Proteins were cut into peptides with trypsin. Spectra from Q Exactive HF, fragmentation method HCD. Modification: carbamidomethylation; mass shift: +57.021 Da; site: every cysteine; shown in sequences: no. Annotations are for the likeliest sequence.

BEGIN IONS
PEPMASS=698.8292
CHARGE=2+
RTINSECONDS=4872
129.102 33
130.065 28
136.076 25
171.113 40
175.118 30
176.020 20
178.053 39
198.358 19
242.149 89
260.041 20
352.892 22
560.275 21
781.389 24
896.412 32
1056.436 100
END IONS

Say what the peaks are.
y_9 at 1056.44 | b_3 at 242.15 | b_2 at 171.11 | y_8 at 896.41 | y_1 at 175.12 | y_7 at 781.39

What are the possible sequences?
LGAVCDSSSTPFR - 99%